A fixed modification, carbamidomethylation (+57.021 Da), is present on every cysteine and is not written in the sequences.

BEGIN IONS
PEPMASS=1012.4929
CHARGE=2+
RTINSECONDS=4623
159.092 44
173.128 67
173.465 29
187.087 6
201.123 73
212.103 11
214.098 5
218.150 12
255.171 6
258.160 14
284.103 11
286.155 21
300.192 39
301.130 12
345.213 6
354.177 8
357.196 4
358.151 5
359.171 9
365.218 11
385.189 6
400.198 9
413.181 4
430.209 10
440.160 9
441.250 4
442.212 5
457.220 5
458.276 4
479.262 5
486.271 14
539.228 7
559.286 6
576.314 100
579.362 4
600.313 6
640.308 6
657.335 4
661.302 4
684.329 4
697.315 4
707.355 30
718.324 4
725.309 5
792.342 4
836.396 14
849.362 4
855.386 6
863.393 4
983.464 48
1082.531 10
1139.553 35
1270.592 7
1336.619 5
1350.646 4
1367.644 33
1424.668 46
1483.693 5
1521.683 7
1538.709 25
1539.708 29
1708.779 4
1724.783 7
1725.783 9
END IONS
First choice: TVVWNGPMGVFEMPNFAK
ID confidence: 0.99
Close rivals: -
Precursor error: +0.8 ppm
Intensity explained: 84%
Cleavages seen: 15 of 17
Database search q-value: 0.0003
Precursor neutral mass: 2022.971 Da
Residues whose order the peaks leave open: T1-V2, A17-K18
Peak annotations:
m/z 159.092: imm W
m/z 173.128: a2
m/z 201.123: b2
m/z 212.103: int(PN)
m/z 218.150: y2
m/z 258.160: int(VW-28)
m/z 286.155: int(VW)
m/z 300.192: b3
m/z 301.130: int(WN)
m/z 358.151: int(WNG)
m/z 359.171: int(PNF)
m/z 365.218: y3
m/z 385.189: int(PMGV)
m/z 400.198: int(VWN)
m/z 430.209: int(PNFA)
m/z 457.220: int(VWNG)
m/z 458.276: a4
m/z 479.262: y4
m/z 486.271: b4
m/z 559.286: y5-17
m/z 576.314: y5
m/z 600.313: b5
m/z 640.308: b6-17
m/z 657.335: b6
m/z 661.302: int(PMGVFE)
m/z 684.329: y12^2
m/z 707.355: y6
m/z 836.396: y7
m/z 983.464: y8
m/z 1082.531: y9
m/z 1139.553: y10
m/z 1270.592: y11
m/z 1367.644: y12
m/z 1424.668: y13
m/z 1521.683: y14-17
m/z 1538.709: y14
m/z 1539.708: y14 13C
m/z 1724.783: y15
m/z 1725.783: y15 13C

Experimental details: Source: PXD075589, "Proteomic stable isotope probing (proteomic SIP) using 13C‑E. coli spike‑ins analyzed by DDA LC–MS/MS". Sample conditions: organism: mouse gut microbiome with Escherichia coli spike-in; material: feces peptides spiked with E. coli peptides; treatment: 13C-labeled E. coli peptide spike-in; dose: 2 atom% 13C. Peptides were generated by digestion with trypsin. The peptide ions were fragmented by HCD; the mass spectrometer was Orbitrap Fusion.